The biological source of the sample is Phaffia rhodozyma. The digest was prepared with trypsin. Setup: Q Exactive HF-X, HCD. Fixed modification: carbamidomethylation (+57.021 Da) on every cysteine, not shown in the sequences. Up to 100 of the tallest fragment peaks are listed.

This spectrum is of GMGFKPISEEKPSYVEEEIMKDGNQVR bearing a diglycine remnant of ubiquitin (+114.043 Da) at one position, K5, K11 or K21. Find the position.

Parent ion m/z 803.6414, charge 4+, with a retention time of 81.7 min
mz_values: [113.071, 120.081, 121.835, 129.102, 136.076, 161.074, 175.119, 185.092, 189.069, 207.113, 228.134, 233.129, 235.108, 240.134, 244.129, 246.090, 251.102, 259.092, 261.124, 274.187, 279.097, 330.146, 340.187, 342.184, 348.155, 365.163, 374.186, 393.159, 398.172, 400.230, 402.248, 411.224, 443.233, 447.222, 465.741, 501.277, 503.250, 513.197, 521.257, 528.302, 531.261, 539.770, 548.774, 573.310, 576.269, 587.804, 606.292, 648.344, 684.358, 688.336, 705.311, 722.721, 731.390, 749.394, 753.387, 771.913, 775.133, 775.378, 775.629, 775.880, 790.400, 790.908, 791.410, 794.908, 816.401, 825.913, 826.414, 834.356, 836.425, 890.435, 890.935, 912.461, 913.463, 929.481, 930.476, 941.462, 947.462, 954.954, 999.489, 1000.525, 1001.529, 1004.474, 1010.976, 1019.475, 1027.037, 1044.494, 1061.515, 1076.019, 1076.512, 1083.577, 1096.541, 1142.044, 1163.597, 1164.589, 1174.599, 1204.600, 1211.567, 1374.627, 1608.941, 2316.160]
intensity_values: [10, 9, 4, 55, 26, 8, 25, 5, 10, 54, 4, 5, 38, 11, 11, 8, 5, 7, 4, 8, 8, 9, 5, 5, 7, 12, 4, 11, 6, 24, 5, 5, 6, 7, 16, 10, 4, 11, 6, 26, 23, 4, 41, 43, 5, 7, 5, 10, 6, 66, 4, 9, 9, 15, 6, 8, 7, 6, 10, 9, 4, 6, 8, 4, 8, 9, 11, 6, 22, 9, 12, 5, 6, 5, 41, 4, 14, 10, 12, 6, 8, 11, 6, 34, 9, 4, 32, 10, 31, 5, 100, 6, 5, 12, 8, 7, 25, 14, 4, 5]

The modification lies on K21, hence GMGFKPISEEKPSYVEEEIMK(+114.04)DGNQVR. K21 accounts for y7+ at 930.476, b18++ at 1019.475 and y8+ at 1061.515, which K11 cannot do. Ion evidence (y7++ at 465.741, y7+ at 930.476 and b18++ at 1019.475) fits K21, not K5.

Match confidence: 99%
Marked peaks: immonium F at 120.081; immonium Y at 136.076; a2+ at 161.074; y1+ at 175.119; b2+ at 189.069; b3+ at 246.090; y2+ at 274.187; internal PSY at 348.155; a4+ at 365.163; b4+ at 393.159; y3+ at 402.248; internal PSYV at 447.222; y7++ at 465.741; b5+ at 521.257; y8++ at 531.261; y5+ at 573.310; internal PSYVE at 576.269; y9++ at 587.804; internal PISEEK at 684.358; y6+ at 688.336; internal PSYVEE at 705.311; b7+ at 731.390; b15++ at 825.913; b15++ M+1 at 826.414; b16++ at 890.435; b16++ M+1 at 890.935; y7-H2O+ at 912.461; y7+ at 930.476; b9+ at 947.462; b17++ at 954.954; y16++ at 1004.474; b18++ at 1019.475; y8-NH3+ at 1044.494; y8+ at 1061.515; b19++ at 1076.019; b10+ at 1076.512; y9+ at 1174.599; b11+ at 1204.600
Likely also present: TPMLYALATCHSLK, 2+, precursor 803.41. Ions: b3+ at 330.146; b4+ at 443.233; b5+ at 606.292; y7+ at 816.401; y8+ at 929.481; y9+ at 1000.525